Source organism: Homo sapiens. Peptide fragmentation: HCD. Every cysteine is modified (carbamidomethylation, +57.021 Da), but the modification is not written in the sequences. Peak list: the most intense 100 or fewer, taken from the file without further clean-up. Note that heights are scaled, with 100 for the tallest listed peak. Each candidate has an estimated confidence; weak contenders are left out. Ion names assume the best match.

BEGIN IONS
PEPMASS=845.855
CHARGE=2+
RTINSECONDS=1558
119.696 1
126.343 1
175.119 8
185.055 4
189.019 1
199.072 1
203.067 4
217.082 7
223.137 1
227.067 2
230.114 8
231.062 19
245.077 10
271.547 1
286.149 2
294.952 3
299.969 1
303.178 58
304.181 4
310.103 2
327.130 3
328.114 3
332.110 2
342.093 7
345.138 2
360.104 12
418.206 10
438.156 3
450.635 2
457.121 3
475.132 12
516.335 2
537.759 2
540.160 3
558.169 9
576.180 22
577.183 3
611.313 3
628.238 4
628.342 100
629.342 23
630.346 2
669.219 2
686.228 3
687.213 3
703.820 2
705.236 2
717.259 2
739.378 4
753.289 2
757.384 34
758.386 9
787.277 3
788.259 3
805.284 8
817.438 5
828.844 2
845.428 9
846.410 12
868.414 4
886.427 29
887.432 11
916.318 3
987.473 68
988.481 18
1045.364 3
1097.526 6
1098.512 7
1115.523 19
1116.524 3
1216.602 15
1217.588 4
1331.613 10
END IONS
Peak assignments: 175.119 y(1)+, 303.178 y(2)+, 418.206 y(3)+, 628.342 y(5)+, 757.384 y(6)+, 886.427 y(7)+, 987.473 y(8)+, 1331.613 y(11)+, 231.062 b(2)+, 360.104 b(3)+, 475.132 b(4)+, 576.180 b(5)+, 805.284 b(7)+, 286.149 y(2)-NH3+, 611.313 y(5)-NH3+, 739.378 y(6)-H2O+, 868.414 y(7)-H2O+, 1097.526 y(9)-H2O+, 1098.512 y(9)-NH3+, 342.093 b(3)-H2O+, 457.121 b(4)-H2O+, 558.169 b(5)-H2O+, 686.228 b(6)-H2O+, 687.213 b(6)-NH3+, 787.277 b(7)-H2O+, 788.259 b(7)-NH3+, 916.318 b(8)-H2O+, 1045.364 b(9)-H2O+, 203.067 a(2)+, 332.110 a(3)+, 199.072 internal DT-H2O, 217.082 internal DT, 227.067 internal DE-H2O, 230.114 internal TQ, 245.077 internal DE, 327.130 internal DTQ-H2O, 345.138 internal DTQ, 304.181 y(2)+ 13C, 577.183 b(5)+ 13C, 629.342 y(5)+ 13C, 630.346 y(5)+ 13C2, 758.386 y(6)+ 13C, 887.432 y(7)+ 13C, 988.481 y(8)+ 13C
Possible sequences:
- DDEDTQTEEPLDQR 0.99
Modified residues: none; Elemental formula: C66H103N19O33; Calculated mass: 1689.6966 Da; Backbone bonds with an ion: 11 of 13; Protein match: Doublecortin domain-containing protein 2B (DCDC2B, A2VCK2); Residues whose order the peaks leave open: P10-L11